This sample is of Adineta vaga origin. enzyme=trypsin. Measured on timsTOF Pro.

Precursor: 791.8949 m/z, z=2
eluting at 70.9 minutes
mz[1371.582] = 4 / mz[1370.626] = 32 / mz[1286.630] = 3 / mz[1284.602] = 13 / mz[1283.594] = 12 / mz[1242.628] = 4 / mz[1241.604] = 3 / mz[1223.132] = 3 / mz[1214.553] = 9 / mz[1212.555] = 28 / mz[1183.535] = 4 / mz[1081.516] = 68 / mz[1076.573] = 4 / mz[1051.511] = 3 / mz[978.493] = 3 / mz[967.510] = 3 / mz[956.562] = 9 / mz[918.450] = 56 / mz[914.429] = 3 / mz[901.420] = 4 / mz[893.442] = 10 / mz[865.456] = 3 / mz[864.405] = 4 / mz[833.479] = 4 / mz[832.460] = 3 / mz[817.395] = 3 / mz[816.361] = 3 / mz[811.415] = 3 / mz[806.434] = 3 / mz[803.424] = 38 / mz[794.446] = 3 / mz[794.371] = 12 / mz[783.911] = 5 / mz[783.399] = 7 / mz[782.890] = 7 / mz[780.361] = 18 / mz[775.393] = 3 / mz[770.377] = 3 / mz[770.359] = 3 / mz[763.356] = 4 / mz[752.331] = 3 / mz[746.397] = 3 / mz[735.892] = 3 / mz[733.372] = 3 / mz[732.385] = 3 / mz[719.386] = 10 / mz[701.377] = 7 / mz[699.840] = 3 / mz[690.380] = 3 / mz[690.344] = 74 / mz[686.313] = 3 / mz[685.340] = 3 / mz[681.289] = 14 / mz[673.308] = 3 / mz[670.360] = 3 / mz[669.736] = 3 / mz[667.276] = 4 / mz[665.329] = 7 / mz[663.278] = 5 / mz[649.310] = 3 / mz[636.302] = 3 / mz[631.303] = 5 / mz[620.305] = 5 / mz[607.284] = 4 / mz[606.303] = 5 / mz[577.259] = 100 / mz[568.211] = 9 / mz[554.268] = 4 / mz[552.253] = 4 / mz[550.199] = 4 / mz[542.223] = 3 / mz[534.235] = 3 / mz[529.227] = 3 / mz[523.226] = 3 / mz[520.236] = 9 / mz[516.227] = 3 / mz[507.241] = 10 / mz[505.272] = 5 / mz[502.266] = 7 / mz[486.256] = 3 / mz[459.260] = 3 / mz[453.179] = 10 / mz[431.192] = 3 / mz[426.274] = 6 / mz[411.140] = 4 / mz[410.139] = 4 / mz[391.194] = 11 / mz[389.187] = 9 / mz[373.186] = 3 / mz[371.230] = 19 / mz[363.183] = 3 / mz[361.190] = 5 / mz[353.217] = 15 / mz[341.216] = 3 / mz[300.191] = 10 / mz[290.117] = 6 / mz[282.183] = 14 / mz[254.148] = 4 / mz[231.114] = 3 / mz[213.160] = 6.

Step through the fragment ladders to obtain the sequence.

The uncharged mass of the precursor at m/z 791.8949 (2+) is 1581.775 Da.

Take water plus a proton (19.018) as the start and read the y series from the C-terminus:
y? 391.194: +372.176 = perhaps W + W
y? 520.236: +129.042 = E
y? 577.259: +57.023 = G
y? 690.344: +113.085 = L/I
y? 803.424: +113.080 = L/I
y? 918.450: +115.026 = D
y? 1081.516: +163.066 = Y
y? 1212.555: +131.039 = M
y? 1283.594: +71.039 = A
y? 1370.626: +87.032 = S
Mass difference, last y ion to MH+: 212.16 = a gap that fits L/I + V (order open)

From a start of one proton (1.007), the b ions read from the N-terminal end:
b2 213.160: +212.153 = a gap that fits L/I + V (order open)
b3 300.191: +87.031 = S
b4 371.230: +71.039 = A
b5 502.266: +131.036 = M
b6 665.329: +163.063 = Y
b7 780.361: +115.032 = D
b8 893.442: +113.081 = L/I

Combined: {212.153}SAMYDLLGE{372.176}. These steps give only the mass of each gap. Mass does not tell L from I, so L stands for either.

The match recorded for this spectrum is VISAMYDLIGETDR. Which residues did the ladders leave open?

212.153 Da is VI, whose residues add up to 212.152.
372.176 Da is TDR, whose residues add up to 372.176.
The peptide's calculated mass is 1581.771 Da.

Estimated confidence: 0.99
What each peak is: 391.19 (y3) | 520.24 (y4) | 577.26 (y5) | 690.34 (y6) | 803.42 (y7) | 918.45 (y8) | 1081.52 (y9) | 1212.56 (y10) | 1283.59 (y11) | 1370.63 (y12) | 213.16 (b2) | 300.19 (b3) | 371.23 (b4) | 502.27 (b5) | 665.33 (b6) | 780.36 (b7) | 893.44 (b8) | 373.19 (y3-18) | 673.31 (y6-17) | 901.42 (y8-17) | 282.18 (b3-18) | 353.22 (b4-18) | 782.89 (parent-18^2+) | 290.12 (SAM internal) | 410.14 (MYD internal) | 453.18 (SAMY internal) | 523.23 (MYDL internal) | 1284.60 (y11 iso1)
Apparently also in the isolation window: NLIAINQDPLGAMGR [z=2] - 341.22 (b3) | 363.18 (y3) | 701.38 (y7) | 1242.63 (y12)